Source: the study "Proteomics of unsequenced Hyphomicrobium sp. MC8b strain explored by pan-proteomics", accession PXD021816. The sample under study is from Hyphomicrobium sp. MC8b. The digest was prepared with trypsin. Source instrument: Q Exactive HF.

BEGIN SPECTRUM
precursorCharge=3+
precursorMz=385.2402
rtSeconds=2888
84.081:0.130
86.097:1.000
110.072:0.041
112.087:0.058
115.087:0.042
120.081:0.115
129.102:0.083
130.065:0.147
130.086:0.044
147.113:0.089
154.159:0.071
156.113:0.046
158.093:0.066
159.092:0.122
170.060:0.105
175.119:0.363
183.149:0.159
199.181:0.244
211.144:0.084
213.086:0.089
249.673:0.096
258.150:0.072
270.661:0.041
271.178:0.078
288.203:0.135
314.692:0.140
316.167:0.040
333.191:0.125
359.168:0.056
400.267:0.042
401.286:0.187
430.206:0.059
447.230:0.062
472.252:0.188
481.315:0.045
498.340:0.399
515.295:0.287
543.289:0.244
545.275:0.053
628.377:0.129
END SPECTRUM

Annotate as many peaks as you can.
y_1 = 175.119; y_2 = 288.203; y_3 = 401.286; y_4 = 498.340; y_4²⁺ = 249.673; b_4 = 472.252; b_5 = 543.289; y_1-NH3 = 158.093; y_2-NH3 = 271.178; y_4-NH3 = 481.315; a_5 = 515.295; internal LP-CO = 183.149; internal LP = 211.144; internal SRD = 359.168; internal SRDA = 430.206; imm(L/I) = 86.097; imm(R-NH3) = 112.087

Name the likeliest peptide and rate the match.
LSRDALPLLR (confidence 99%)